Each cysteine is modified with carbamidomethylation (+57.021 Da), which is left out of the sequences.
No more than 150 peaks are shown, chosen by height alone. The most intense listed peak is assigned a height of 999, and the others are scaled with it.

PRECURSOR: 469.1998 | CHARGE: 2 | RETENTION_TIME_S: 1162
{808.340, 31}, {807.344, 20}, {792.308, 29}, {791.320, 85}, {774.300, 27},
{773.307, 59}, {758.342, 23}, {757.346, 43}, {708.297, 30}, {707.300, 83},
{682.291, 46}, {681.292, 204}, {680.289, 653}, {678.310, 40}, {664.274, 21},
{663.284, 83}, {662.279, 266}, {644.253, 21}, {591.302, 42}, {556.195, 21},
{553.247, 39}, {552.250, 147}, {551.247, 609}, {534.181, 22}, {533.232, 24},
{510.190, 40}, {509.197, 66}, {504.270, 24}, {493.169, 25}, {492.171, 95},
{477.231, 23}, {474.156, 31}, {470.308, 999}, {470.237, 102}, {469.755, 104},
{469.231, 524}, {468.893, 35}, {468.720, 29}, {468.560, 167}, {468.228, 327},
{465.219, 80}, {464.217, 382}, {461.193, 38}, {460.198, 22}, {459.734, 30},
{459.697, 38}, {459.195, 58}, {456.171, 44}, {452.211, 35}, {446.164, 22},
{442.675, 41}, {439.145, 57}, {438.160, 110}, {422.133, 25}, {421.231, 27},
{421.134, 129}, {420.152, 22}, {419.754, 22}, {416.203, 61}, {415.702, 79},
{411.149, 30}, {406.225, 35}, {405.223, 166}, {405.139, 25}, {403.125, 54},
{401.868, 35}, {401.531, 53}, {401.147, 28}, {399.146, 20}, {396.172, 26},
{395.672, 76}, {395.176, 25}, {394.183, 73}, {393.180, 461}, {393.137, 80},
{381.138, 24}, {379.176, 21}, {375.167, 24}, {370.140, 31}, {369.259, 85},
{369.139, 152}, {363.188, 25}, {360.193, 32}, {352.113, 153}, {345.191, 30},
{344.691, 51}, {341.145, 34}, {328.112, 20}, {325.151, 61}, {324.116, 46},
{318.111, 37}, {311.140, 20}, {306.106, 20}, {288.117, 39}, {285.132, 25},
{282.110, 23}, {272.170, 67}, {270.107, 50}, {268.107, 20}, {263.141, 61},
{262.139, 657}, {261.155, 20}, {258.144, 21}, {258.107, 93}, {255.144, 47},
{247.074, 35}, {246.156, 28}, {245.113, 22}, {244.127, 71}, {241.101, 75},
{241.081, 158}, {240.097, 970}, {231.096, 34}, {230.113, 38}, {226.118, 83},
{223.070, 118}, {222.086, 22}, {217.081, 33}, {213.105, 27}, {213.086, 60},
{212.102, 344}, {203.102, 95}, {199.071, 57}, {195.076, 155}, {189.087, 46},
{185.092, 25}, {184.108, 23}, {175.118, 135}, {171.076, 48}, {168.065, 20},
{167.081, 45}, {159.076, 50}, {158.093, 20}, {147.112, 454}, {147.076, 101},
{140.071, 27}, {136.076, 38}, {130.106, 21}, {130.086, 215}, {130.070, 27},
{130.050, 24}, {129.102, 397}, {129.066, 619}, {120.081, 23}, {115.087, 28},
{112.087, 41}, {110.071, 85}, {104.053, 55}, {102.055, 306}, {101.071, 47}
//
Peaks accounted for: y1 +K (147.112); y2 +D (262.139); y3 +M (393.180); y4 +A (464.217); y5 +S (551.247); y6 +E (680.289); y7 +Q (808.340); b2 +EQ (258.107); y1-H2O (129.102); y1-NH3 (130.086); y2-H2O (244.127); y2-NH3 (245.113); y3-H2O (375.167); y5-H2O (533.232); y6-H2O (662.279); y7-NH3 (791.320); y7-H2O^2+ (395.672); b2-H2O (240.097); b2-NH3 (241.081); b3-H2O (369.139); b4-H2O (456.171); a1 (102.055); a2 (230.113); internal-SA (159.076); internal-ES-CO (189.087); internal-ES-H2O (199.071); internal-ES (217.081); internal-MD (247.074); internal-ESA-H2O (270.107); internal-ESA (288.117); internal-AMD (318.111); internal-SAMD (405.139); Q immonium (101.071); M immonium (104.053); b2-H2O M+1 (241.101); y2 M+1 (263.141); b3-H2O M+1 (370.140); y3 M+1 (394.183); y7-H2O^2+ M+1 (396.172); y4 M+1 (465.219); y5 M+1 (552.250); y6-H2O M+1 (663.284); y6 M+1 (681.292); y6 M+2 (682.291)
Proposed peptide: EQESAMDK - 99%
Chemical formula: C36H60N10O17S; Theoretical neutral mass: 936.3859 Da; Precursor error: -0.9 ppm; Explained intensity: 50%; Source protein: General transcription factor 3C polypeptide 1 (GTF3C1, Q12789); Observed mass: 936.385 Da; Stretches of unproven order: none

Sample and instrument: organism=Homo sapiens. Experimental condition: material: primary fallopian tube epithelial cells. Digested with trypsin. Tandem mass spectra were obtained by HCD.